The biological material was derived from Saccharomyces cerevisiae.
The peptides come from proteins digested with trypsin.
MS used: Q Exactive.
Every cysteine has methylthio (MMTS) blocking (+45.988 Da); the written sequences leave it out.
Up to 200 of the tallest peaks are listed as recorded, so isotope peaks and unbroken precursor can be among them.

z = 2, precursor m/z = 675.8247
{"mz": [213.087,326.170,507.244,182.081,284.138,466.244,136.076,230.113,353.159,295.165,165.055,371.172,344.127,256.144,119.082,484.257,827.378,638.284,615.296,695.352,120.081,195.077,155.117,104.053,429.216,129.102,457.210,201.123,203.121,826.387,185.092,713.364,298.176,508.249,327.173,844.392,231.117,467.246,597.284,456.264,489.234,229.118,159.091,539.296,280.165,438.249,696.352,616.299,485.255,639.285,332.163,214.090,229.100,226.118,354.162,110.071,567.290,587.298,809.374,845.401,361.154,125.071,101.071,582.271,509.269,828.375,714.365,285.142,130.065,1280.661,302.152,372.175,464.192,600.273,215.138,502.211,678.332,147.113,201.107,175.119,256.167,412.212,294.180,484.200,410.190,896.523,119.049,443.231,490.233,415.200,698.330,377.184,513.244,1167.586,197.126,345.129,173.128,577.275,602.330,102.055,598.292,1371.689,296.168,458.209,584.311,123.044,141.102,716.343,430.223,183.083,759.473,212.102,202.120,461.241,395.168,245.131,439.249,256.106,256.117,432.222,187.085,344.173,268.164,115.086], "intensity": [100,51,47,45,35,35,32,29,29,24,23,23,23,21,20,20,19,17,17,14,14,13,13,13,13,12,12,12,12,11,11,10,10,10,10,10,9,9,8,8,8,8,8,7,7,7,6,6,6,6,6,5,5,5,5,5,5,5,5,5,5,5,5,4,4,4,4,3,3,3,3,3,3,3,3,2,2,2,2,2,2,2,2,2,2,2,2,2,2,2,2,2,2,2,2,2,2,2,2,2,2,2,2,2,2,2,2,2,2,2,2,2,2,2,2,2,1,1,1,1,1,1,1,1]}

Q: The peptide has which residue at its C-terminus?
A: Y = tyrosine.

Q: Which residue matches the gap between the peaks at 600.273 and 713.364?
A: The gap equals 113.091 and corresponds to leucine or isoleucine (L/I), which has a residue mass of 113.084.

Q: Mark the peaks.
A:
ion	m/z
immonium Q	101.071
immonium M	104.053
immonium Y	136.076
immonium W	159.091
int. SI-CO	173.128
y1+	182.081
y1+ M+1	183.083
int. MP-CO	201.107
int. SI	201.123
a2+	202.120
b2-H2O+	212.102
b2-NH3+	213.087
b2-NH3+ M+1	214.090
int. QP	226.118
int. MP	229.100
int. DL	229.118
b2+	230.113
b2+ M+1	231.117
int. IM	245.131
int. PW-CO	256.144
int. PW	284.138
int. PW M+1	285.142
y2+	295.165
y2+ M+1	296.168
int. PDL	326.170
int. PDL M+1	327.173
int. SIM	332.163
int. MPD	344.127
int. MPD M+1	345.129
int. PWS-H2O	353.159
int. PWS-H2O M+1	354.162
int. PWS	371.172
int. PWS M+1	372.175
y3+	410.190
int. SIMP	429.216
int. SIMP M+1	430.223
int. IMPD	457.210
int. IMPD M+1	458.209
int. PWSI	484.257
y4-H2O+	489.234
y4+	507.244
y4+ M+1	508.249
b4+	513.244
b5-H2O+	582.271
b5+	600.273
int. PWSIM	615.296
int. PWSIM M+1	616.299
y5+	638.284
y5+ M+1	639.285
b6-H2O+	695.352
b6-H2O+ M+1	696.352
b6+	713.364
b6+ M+1	714.365
b7-H2O+	826.387
b7-NH3+	827.378
b7-NH3+ M+1	828.375
b7+	844.392
b7+ M+1	845.401

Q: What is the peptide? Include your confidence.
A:
* TQPWSIMPDLY: secure

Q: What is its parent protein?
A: Small ribosomal subunit protein uS2B (RPS0B, P46654), residues 192 to 202; it is shared, with other genes numbering 1.